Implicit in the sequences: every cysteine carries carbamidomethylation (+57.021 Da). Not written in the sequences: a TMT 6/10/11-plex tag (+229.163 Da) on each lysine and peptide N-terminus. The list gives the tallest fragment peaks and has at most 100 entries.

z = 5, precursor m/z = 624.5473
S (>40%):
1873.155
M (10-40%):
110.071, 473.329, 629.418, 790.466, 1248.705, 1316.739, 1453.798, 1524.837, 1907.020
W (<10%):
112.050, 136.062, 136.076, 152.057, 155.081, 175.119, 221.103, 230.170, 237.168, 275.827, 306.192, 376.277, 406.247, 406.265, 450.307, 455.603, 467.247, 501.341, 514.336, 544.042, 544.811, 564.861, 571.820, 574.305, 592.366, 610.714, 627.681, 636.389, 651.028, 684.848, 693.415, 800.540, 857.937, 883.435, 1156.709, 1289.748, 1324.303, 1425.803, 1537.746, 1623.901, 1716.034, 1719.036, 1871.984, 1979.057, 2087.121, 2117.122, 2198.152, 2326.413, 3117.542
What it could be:
1. KVNVQECHAVGPEAHTIPGYPK | confident
Molecular formula: C131[13C]12H227N34[15N]3O38S; Monoisotopic mass: 3117.7002 Da; From protein: BMP-2-inducible protein kinase (BMP2K, Q9NSY1); Organism: Homo sapiens; Measured neutral mass: 3117.700 Da
Marked peaks: 376.28 -> y1 | 473.33 -> y2 | 237.17 -> y2++ | 636.39 -> y3 | 693.42 -> y4 | 790.47 -> y5 | 800.54 -> b3 | 450.31 -> b4++ | 514.34 -> b5++ | 1156.71 -> b6 | 1316.74 -> b7 | 1453.80 -> b8 | 1524.84 -> b9 | 1623.90 -> b10 | 1907.02 -> b13 | 2198.15 -> b16-H2O | 1425.80 -> a8 | 110.07 -> Imm-H | 136.08 -> Imm-Y | 230.17 -> intact tag

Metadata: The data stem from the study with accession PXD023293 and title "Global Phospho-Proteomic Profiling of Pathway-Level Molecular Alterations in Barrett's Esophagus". Organism: Homo sapiens. Conditions of this sample: material: esophageal biopsy; multiplexed: Barrett's esophagus, paired adjacent normal and non-Barrett's control biopsies. Peptides were produced with trypsin as the protease. Instrument used: Q Exactive HF-X. Multiply charged fragments may be listed at their singly charged m/z, since the data were charge-deconvoluted.